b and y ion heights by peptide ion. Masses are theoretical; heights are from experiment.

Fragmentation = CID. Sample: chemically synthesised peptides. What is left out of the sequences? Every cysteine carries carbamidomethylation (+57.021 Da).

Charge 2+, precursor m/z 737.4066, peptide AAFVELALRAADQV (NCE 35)
246.145 3 y2
290.150 3 b3
361.172 27 y3
386.719 5 y7(2+)
389.218 2 b4
422.238 5 y8(2+)
432.209 8 y4
478.780 3 y9(2+)
486.287 12 b9(2+)
503.246 18 y5
518.261 8 b5
521.806 12 b10(2+)
543.301 7 y10(2+)
557.324 27 b11(2+)
592.835 10 y11(2+)
614.838 43 b12(2+)
631.345 17 b6
659.347 37 y6
666.370 18 y12(2+)
678.867 45 b13(2+)
702.382 32 b7
772.431 13 y7
815.466 23 b8
843.468 8 y8
956.552 10 y9
971.567 48 b9
1042.604 27 b10
1085.595 5 y10
1113.641 100 b11
1184.663 5 y11
1228.668 27 b12

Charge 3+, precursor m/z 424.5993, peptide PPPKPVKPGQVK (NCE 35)
147.113 2 y1
195.113 5 b2
246.181 2 y2
264.661 16 y5(2+)
308.694 4 b6(2+)
328.708 4 y6(2+)
372.742 32 b7(2+)
374.240 2 y3
426.769 2 y8(2+)
431.261 3 y4
490.816 6 y9(2+)
513.808 11 b10(2+)
517.313 2 b5
528.314 60 y5
539.343 30 y10(2+)
563.343 5 b11(2+)
587.869 100 y11(2+)
616.382 6 b6
656.409 3 y6
744.477 4 b7
852.530 8 y8

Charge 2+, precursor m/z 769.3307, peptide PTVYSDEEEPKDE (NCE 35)
391.182 1 y3
461.239 2 b4
488.235 17 y4
617.278 2 y5
638.291 2 b11(2+)
663.298 3 b6
670.280 100 y11(2+)
695.804 15 b12(2+)
720.804 2 y12(2+)
746.320 2 y6
875.363 4 y7
921.384 3 b8
990.390 3 y8
1050.426 13 b9
1077.422 8 y9
1240.485 8 y10
1339.554 6 y11
1440.601 1 y12

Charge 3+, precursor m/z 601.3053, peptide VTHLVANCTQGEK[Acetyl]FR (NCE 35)
175.119 3 y1
201.123 2 b2
226.137 2 b4(2+)
246.650 1 y3(2+)
275.671 4 b5(2+)
311.190 3 b6(2+)
322.187 19 y2
338.182 2 b3
339.682 6 y5(2+)
368.211 2 b7(2+)
403.711 10 y6(2+)
448.226 7 b8(2+)
451.266 6 b4
454.235 18 y7(2+)
492.293 27 y3
498.750 18 b9(2+)
534.251 10 y8(2+)
550.335 15 b5
562.779 59 b10(2+)
591.272 21 y9(2+)
621.372 20 b6
626.791 14 y10(2+)
655.812 13 b12(2+)
676.325 15 y11(2+)
678.357 100 y5
732.867 8 y12(2+)
735.415 10 b7
740.864 17 b13(2+)
801.396 3 y13(2+)
806.416 47 y6
814.398 16 b14(2+)
895.445 9 b8
907.463 8 y7
996.493 6 b9
1124.552 2 b10

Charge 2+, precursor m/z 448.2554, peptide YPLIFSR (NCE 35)
261.123 19 b2
262.151 5 y2
318.197 5 y5(2+)
366.724 100 y6(2+)
374.207 13 b3
409.219 43 y3
487.292 12 b4
522.303 34 y4
634.360 2 b5
635.388 65 y5
732.440 17 y6

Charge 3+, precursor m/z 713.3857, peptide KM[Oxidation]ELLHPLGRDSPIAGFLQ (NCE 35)
260.160 5 y2
384.707 2 b6(2+)
464.250 2 y4
489.776 1 b8(2+)
535.287 3 y5
596.337 1 b10(2+)
631.348 1 b5
653.850 7 b11(2+)
685.875 7 y13(2+)
697.366 3 b12(2+)
745.424 2 y7
768.407 7 b6
802.435 17 b14(2+)
832.456 2 y8
837.953 19 b15(2+)
866.464 24 b16(2+)
867.489 5 y16(2+)
932.010 5 y17(2+)
939.998 74 b17(2+)
996.540 100 b18(2+)
1005.527 11 y18(2+)

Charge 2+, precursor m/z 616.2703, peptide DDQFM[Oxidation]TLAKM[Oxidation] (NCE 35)
231.061 6 b2
294.148 66 y2
359.120 17 b3
365.185 60 y3
437.214 3 y7(2+)
478.269 29 y4
501.243 37 y8(2+)
506.188 23 b4
533.747 40 b9(2+)
558.757 46 y9(2+)
579.317 63 y5
653.224 26 b5
726.352 46 y6
754.271 11 b6
867.355 43 b7
873.421 43 y7
938.392 100 b8
1001.479 3 y8
1066.487 40 b9

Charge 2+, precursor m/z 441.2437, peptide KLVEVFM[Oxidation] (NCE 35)
166.053 24 y1
242.186 4 b2
313.122 100 y2
341.255 30 b3
358.721 1 b6(2+)
412.190 19 y3
470.297 19 b4
541.233 32 y4
569.366 98 b5
640.301 9 y5
716.434 47 b6

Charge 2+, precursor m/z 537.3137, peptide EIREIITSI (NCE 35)
219.134 49 y2
243.134 3 b2
320.182 56 y3
321.184 6 b5(2+)
377.727 1 b6(2+)
399.235 5 b3
416.250 2 y7(2+)
428.250 8 b7(2+)
433.266 18 y4
471.766 49 b8(2+)
472.792 19 y8(2+)
528.278 27 b4
641.362 27 b5
675.392 3 y6
754.446 100 b6
831.493 5 y7
855.493 75 b7
942.525 22 b8

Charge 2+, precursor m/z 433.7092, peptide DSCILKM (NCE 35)
150.058 31 y1
203.066 8 b2
278.153 58 y2
332.680 24 y5(2+)
359.184 22 b6(2+)
363.097 12 b3
376.196 5 y6(2+)
391.237 34 y3
476.181 33 b4
504.321 30 y4
589.265 100 b5
664.352 29 y5
717.360 40 b6

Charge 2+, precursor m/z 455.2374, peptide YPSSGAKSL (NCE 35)
132.102 1 y1
209.637 1 y4(2+)
219.134 13 y2
261.123 29 b2
325.179 6 y7(2+)
347.229 4 y3
348.155 13 b3
373.706 100 y8(2+)
389.690 20 b8(2+)
418.266 6 y4
435.187 11 b4
475.287 22 y5
492.209 2 b5
562.320 20 y6
563.246 10 b6
649.352 57 y7
691.341 30 b7
746.404 22 y8
778.373 4 b8

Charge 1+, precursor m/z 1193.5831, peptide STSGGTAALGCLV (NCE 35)
491.210 4 b6
561.307 26 y5
562.247 8 b7
632.344 47 y6
633.284 11 b8
703.381 17 y7
746.368 26 b9
803.389 19 b10
804.428 8 y8
861.450 8 y9
918.471 26 y10
963.420 53 b11
1005.503 45 y11
1076.504 100 b12
1106.551 4 y12